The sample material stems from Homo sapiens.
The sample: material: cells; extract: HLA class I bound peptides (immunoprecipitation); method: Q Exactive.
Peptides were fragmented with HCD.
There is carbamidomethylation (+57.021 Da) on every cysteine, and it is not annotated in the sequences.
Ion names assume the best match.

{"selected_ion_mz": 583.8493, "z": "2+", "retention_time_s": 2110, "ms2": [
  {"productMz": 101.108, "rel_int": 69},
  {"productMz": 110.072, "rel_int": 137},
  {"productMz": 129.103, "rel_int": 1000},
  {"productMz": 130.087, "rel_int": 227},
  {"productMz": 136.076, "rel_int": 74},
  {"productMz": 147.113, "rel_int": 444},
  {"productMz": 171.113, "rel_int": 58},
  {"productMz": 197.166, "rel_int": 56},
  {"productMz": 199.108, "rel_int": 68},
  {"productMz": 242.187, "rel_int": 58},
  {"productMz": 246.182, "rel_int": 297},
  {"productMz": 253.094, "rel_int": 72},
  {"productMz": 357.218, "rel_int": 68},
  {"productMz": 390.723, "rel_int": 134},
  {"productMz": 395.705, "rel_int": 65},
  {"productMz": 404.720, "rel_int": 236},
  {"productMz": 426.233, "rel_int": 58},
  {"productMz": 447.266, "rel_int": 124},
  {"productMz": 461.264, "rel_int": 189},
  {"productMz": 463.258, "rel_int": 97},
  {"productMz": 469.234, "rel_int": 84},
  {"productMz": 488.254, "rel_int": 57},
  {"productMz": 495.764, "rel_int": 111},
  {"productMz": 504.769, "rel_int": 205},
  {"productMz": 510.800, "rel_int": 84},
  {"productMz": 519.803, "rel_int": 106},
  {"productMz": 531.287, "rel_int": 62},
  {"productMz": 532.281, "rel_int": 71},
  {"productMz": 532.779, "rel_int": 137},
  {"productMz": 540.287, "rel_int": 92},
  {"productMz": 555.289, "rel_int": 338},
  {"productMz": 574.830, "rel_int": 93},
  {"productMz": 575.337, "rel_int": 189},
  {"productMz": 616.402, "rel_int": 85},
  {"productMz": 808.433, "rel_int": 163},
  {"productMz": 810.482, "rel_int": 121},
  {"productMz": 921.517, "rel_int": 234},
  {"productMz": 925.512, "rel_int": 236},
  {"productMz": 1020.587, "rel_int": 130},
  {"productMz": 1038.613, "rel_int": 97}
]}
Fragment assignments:
- y1, 147.113
- y2, 246.182
- y6, 616.402
- y8, 810.482
- y9, 925.512
- y9^2, 463.258
- y10^2, 519.803
- b2, 242.187
- b3, 357.218
- b8, 808.433
- b8^2, 404.720
- b9, 921.517
- b9^2, 461.264
- b10, 1020.587
- b10^2, 510.800
- y1-H2O, 129.103
- y1-NH3, 130.087
- a1, 101.108
- p-NH3^2, 575.337
- int GL, 171.113
- H immonium, 110.072
Shortlist:
#1 KLN[+0.9840]GHSGLIVK - firm
PTMs: deamidation on N3; Elemental formula: C52H91N15O15; Precursor error: +1.8 ppm; Protein: FERM domain-containing protein 6 (FRMD6, Q96NE9); Taxon: Homo sapiens; Neutral mass: 1165.684 Da; Order not shown by the fragments: G4-H5, S6-L8